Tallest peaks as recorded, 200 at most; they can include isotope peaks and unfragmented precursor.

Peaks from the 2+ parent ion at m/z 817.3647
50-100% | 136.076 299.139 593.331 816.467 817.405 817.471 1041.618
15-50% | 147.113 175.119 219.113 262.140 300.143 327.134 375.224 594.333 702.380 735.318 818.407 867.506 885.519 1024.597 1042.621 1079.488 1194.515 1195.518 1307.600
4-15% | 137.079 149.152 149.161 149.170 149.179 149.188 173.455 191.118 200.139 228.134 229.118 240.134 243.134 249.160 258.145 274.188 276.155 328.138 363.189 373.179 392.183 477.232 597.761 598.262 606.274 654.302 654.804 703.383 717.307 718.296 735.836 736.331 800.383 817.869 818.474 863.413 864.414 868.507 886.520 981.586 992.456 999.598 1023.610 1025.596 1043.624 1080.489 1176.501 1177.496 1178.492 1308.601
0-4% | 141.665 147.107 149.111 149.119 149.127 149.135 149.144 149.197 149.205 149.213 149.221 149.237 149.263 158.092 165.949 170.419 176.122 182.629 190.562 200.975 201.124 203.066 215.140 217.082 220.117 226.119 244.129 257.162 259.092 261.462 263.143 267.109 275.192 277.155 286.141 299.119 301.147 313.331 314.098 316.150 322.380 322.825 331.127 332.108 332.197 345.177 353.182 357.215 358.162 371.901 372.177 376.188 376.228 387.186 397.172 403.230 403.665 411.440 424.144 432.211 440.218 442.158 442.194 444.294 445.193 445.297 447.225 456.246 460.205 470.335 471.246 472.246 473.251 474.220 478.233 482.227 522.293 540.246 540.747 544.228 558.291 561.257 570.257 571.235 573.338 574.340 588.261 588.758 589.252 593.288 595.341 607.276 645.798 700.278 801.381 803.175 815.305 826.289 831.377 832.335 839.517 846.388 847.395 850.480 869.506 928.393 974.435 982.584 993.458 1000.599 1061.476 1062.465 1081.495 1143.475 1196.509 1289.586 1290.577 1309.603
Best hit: YYIDSEKEENSEK (0.99)
Mods: none
Elemental formula: C70H104N16O29
Calculated mass: 1632.7155 Da
Bond coverage: 12 of 12
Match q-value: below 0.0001
Protein: site-specific DNA-methyltransferase (adenine-specific) (HMPREF0397_1331, D5RDP6)
Residues: 277-289
Protein's organism: Fusobacterium nucleatum
Precursor neutral mass: 1632.715 Da
Order taken from the database: none
What each peak is:
- 147.113: y1
- 276.155: y2
- 363.189: y3
- 477.232: y4
- 606.274: y5
- 735.318: y6
- 863.413: y7
- 432.211: y7 2+
- 992.456: y8
- 1079.488: y9
- 540.246: y9 2+
- 1194.515: y10
- 597.761: y10 2+
- 1307.600: y11
- 654.302: y11 2+
- 735.836: y12 2+
- 327.134: b2
- 440.218: b3
- 258.145: y2-H2O
- 345.177: y3-H2O
- 460.205: y4-NH3
- 588.261: y5-H2O
- 589.252: y5-NH3
- 717.307: y6-H2O
- 718.296: y6-NH3
- 846.388: y7-NH3
- 1061.476: y9-H2O
- 1062.465: y9-NH3
- 1176.501: y10-H2O
- 1177.496: y10-NH3
- 1289.586: y11-H2O
- 1290.577: y11-NH3
- 299.139: a2
- 201.124: ID-CO internal
- 203.066: DS internal
- 217.082: SE internal
- 229.118: ID internal
- 249.160: YI-CO internal
- 259.092: EE internal
- 277.155: YI internal
- 314.098: DSE-H2O internal
- 316.150: IDS internal
- 331.127: ENS internal
- 332.108: DSE internal
- 387.186: EKE internal
- 392.183: YID internal
- 445.193: IDSE internal
- 474.220: SEKE internal
- 136.076: immonium Y
- 137.079: immonium Y 13C
- 300.143: a2 13C
- 301.147: a2 13C2
- 328.138: b2 13C
- 478.233: y4 13C
- 540.747: y9 2+ 13C
- 598.262: y10 2+ 13C
- 607.276: y5 13C
- 654.804: y11 2+ 13C
- 736.331: y12 2+ 13C
- 864.414: y7 13C
- 993.458: y8 13C
- 1080.489: y9 13C
- 1081.495: y9 13C2
- 1178.492: y10-NH3 13C
- 1195.518: y10 13C
- 1308.601: y11 13C
- 1309.603: y11 13C2

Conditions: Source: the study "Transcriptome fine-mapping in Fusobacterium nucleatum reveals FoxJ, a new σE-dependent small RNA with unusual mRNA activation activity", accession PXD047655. Sample species: Fusobacterium nucleatum subsp. nucleatum ATCC 23726. Conditions of this sample: strain: ATCC 23726; material: cells; genome: NZ_CP028109.1. enzyme=trypsin. Instrument used: Orbitrap Fusion. Fragmentation used: HCD.